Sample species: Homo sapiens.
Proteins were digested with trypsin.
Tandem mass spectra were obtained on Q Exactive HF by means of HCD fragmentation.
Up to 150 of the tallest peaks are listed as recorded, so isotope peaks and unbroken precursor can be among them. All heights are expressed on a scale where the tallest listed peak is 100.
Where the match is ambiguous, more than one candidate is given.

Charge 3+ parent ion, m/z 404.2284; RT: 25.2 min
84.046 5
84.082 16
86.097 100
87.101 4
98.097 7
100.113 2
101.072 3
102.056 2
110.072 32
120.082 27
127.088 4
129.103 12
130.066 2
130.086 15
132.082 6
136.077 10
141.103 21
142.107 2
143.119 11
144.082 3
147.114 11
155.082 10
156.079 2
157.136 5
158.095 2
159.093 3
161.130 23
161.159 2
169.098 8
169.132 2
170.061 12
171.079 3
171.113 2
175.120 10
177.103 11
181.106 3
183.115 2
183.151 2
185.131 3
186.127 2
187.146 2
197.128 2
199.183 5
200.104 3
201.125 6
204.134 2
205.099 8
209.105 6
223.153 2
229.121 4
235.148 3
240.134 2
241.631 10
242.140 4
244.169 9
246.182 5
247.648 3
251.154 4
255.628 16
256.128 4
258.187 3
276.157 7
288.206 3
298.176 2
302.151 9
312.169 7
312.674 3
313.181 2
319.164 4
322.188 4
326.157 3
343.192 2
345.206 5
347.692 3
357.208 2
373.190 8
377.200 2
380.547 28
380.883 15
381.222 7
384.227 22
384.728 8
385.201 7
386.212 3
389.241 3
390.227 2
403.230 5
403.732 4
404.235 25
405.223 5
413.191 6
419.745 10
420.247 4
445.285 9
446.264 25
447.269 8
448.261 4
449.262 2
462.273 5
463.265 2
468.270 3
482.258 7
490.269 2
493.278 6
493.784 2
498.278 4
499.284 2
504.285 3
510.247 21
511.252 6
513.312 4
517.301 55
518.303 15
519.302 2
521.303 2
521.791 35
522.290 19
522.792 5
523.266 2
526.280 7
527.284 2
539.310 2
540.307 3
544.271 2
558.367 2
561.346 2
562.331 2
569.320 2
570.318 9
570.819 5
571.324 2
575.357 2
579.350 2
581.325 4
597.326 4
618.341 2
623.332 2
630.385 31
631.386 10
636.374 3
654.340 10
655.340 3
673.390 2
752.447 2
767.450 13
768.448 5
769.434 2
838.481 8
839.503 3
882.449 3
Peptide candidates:
1) SERAFGVAFVK | probable, 90%
PTMs: none
Calculated mass: 1209.6506 Da
Share of listed intensity explained: 15%
Cleavages seen: 5 of 10
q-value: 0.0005
Precursor neutral mass: 1209.663 Da
Assigned peaks:
84.05 → imm E-H2O
84.08 → imm K-NH3
102.06 → imm E
120.08 → imm F
129.10 → y1-H2O+
130.09 → y1-NH3+
147.11 → y1+
197.13 → y3++
246.18 → y2+
373.19 → b3+
384.23 → y7++
384.73 → y7++ 13C
419.75 → y8++
420.25 → y8++ 13C
767.45 → y7+
768.45 → y7+ 13C
838.48 → y8+